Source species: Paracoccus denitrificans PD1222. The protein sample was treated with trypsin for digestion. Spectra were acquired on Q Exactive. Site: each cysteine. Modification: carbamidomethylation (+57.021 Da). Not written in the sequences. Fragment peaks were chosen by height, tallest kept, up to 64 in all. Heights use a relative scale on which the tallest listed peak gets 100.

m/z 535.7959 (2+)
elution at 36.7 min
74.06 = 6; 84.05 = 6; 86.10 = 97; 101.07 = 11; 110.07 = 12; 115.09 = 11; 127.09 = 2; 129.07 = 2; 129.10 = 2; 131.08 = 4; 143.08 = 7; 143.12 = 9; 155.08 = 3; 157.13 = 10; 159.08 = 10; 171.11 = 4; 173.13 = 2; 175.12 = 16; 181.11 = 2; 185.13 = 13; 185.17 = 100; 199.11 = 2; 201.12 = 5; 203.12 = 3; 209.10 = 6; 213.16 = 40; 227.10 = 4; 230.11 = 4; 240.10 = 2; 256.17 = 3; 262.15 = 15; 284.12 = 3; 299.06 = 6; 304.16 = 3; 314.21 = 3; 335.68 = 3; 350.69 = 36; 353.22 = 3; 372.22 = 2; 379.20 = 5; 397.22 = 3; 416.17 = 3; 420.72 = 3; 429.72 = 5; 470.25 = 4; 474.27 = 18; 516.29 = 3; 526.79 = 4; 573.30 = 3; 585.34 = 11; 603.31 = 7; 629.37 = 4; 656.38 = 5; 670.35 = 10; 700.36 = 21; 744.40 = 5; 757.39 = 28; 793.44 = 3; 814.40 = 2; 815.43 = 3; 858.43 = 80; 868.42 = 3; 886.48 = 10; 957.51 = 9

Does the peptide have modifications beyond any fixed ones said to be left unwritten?
No, there is none to report.

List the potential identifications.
{"LVTGPEGLER": "almost certain"}

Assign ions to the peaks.
y1 (175.12), y2 (304.16), y4 (474.27), y5 (603.31), y6 (700.36), y6^2 (350.69), y7 (757.39), y7^2 (379.20), y8 (858.43), y8^2 (429.72), y9 (957.51), b2 (213.16), b3 (314.21), y8-H2O^2 (420.72), y9-H2O^2 (470.25), b4-H2O (353.22), a2 (185.17), precursor-H2O^2 (526.79), int GP-CO (127.09), int TG-CO (131.08), int GL-CO (143.12), int GP (155.08), int TG (159.08), int GL (171.11), int VT-CO (173.13), int PE-CO (199.11), int VT (201.12), int PE (227.10), int GPE (284.12), immonium T (74.06), immonium E-H2O (84.05), immonium L/I (86.10)

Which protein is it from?
Bifunctional protein GlmU (glmU, A1AZN6), residues 143 to 152.

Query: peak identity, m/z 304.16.
m/z 304.16 = y2; the last 2 residues (ER), charge 1+.

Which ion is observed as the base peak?
m/z 185.17 is a2: the first 2 residues (LV), charge 1+, minus CO.

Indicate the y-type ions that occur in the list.
y1, y2, y4, y5, y6, y7, y8 and y9.